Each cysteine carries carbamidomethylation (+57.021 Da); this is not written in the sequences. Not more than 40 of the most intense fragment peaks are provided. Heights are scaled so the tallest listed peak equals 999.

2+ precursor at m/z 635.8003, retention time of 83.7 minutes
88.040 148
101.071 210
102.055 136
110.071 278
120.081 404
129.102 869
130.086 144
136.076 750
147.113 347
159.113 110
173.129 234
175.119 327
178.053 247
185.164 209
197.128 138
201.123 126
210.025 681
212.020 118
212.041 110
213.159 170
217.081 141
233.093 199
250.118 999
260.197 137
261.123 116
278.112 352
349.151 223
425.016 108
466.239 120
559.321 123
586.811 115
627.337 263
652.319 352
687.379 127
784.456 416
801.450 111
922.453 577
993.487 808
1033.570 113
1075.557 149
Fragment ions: y1 = 175.119 | y3 = 466.239 | y4 = 652.319 | y7 = 922.453 | y8 = 993.487 | b2 = 278.112 | b3 = 349.151 | a2 = 250.118 | imm. Q = 101.071 | imm. Y = 136.076
Ranked matches:
* NYAGNVWYQR	almost certain, 99%
Modified residues: none
Elemental formula: C58H79N17O16
Theoretical neutral mass: 1269.5891 Da
Mass error: -2.4 ppm
Precursor neutral mass: 1269.586 Da

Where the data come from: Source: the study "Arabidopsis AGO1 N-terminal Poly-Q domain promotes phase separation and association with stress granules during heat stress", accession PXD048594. Organism(s): Arabidopsis thaliana. The peptides come from proteins digested with trypsin. The peptides were measured on Q Exactive Plus.